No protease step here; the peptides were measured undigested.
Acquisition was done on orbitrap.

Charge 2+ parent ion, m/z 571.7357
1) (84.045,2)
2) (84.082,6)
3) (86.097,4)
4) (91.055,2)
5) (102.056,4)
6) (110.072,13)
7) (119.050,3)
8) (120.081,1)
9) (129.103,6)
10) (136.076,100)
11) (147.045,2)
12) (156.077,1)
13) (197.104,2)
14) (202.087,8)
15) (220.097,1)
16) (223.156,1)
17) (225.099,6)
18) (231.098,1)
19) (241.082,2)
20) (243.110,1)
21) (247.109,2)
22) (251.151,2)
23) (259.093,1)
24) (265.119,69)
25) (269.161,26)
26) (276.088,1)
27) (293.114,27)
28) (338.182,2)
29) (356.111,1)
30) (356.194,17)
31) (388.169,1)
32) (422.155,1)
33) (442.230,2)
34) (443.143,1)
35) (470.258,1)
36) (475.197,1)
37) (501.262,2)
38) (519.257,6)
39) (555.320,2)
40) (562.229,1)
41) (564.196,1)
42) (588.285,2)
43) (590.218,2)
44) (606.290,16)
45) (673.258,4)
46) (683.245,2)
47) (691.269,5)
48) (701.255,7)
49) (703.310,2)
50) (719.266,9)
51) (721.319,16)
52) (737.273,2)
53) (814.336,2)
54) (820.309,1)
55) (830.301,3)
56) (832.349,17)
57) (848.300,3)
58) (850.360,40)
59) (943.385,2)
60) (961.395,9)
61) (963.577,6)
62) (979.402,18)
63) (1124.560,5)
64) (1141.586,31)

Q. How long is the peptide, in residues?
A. Its length is 9 residues.

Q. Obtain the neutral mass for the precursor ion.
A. 1141.457 Da, calculated as (m/z − 1.00728) × 2.

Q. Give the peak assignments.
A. Imm-E-18 = 84.045; Imm-L/I = 86.097; Imm-E = 102.056; Imm-H = 110.072; Imm-Y = 136.076; internal SH-28 = 197.104; internal SH = 225.099; internal EE-28 = 231.098; internal EE-18 = 241.082; y2-18 = 251.151; internal EE = 259.093; a2 = 265.119; y2 = 269.161; b2 = 293.114; y3-18 = 338.182; y3 = 356.194; b3 = 422.155; internal SYSH = 475.197; y4 = 519.257; y5 = 606.290; y6-18 = 703.310; y6 = 721.319; y7-18 = 832.349; y7 = 850.360; y8-18 = 961.395; y8 = 979.402

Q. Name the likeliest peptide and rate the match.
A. YEEDSYSHI [0.99]

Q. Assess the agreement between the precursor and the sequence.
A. With a calculated m/z of 571.7355, the error comes to +0.4 ppm.

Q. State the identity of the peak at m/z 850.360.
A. At m/z 850.360 the ion is y7, which denotes the last 7 residues (EDSYSHI), charge 1+.

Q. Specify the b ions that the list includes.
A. b2 and b3.